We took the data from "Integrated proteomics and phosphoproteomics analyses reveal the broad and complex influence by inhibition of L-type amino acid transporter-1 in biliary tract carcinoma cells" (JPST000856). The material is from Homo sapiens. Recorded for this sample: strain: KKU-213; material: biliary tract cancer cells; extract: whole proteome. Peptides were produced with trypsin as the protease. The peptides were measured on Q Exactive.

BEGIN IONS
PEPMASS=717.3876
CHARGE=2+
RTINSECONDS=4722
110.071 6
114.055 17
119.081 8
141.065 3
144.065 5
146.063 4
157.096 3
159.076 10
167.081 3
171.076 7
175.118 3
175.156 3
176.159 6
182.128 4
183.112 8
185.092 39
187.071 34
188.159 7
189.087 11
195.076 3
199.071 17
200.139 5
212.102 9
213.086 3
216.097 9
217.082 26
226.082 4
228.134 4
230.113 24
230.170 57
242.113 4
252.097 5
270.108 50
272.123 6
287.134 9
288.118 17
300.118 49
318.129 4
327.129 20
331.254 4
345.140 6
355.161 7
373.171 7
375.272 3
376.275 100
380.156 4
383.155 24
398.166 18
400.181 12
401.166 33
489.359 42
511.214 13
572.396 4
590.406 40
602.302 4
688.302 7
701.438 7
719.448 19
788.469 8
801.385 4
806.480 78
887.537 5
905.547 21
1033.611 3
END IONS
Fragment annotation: 376.275 y1 +K(tmt), 489.359 y2 +L, 590.406 y3 +T, 719.448 y4 +E, 806.480 y5 +S, 905.547 y6 +V, 1033.611 y7 +Q, 114.055 b1 +(ac)-A, 185.092 b2 +A, 300.118 b3 +D, 401.166 b4 +T, 572.396 y3-H2O, 701.438 y4-H2O, 788.469 y5-H2O, 887.537 y6-H2O, 167.081 b2-H2O, 383.155 b4-H2O, 511.214 b5-H2O, 157.096 a2, 272.123 a3, 373.171 a4, 159.076 int. AD-CO, 187.071 int. AD, 189.087 int. DT-CO, 199.071 int. DT-H2O, 200.139 int. QV-CO, 212.102 int. TQ-H2O, 217.082 int. DT, 228.134 int. QV, 230.113 int. TQ, 270.108 int. ADT-H2O, 288.118 int. ADT, 318.129 int. SET, 327.129 int. DTQ-H2O, 345.140 int. DTQ, 230.170 tag ion
What it could be:
#1 (ac)-AADTQVSETLK(tmt) (confidence 99%)
Modified residues: acetylation on the N-terminus and a TMT 6/10/11-plex tag on K11 | Intensity explained: 83% | Cleavages seen: 10 of 10 | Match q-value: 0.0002 | Organism: Homo sapiens | Observed mass: 1432.761 Da